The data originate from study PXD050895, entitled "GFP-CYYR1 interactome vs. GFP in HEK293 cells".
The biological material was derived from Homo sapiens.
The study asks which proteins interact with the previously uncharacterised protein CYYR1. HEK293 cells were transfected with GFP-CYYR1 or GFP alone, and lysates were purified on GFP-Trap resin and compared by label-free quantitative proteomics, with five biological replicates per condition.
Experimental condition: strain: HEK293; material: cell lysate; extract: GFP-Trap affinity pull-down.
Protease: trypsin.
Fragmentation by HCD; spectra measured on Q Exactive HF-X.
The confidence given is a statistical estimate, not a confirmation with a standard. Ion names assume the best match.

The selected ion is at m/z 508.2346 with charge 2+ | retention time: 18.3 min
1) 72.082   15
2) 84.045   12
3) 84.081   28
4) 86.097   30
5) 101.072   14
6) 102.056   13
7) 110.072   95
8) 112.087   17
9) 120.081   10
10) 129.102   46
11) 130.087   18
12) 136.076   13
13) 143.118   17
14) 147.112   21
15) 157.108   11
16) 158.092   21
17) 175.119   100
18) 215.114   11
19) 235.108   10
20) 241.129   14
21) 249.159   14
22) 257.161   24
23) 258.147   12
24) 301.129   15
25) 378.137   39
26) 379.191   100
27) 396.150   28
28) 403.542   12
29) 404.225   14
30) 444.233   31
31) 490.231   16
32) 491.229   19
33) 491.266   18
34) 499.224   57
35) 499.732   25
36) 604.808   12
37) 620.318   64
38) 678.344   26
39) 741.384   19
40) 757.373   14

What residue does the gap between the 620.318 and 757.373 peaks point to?
Gap 137.055: histidine (H), residue mass 137.059.

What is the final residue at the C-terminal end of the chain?
R, arginine.

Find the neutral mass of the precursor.
Computed: 1014.455 Da. Method: (m/z − 1.00728) × 2.

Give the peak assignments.
175.119 is y1; 404.225 is y3; 620.318 is y5; 757.373 is y6; 379.191 is y6^2+; 396.150 is b3; 157.108 is y1-H2O; 158.092 is y1-NH3; 378.137 is b3-H2O; 102.056 is a1; 499.224 is precursor-H2O^2+; 84.045 is imm(E-H2O); 86.097 is imm(L/I); 101.072 is imm(Q); 110.072 is imm(H); 112.087 is imm(R-NH3)

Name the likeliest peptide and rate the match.
EEHLCTQR
Confidence: probable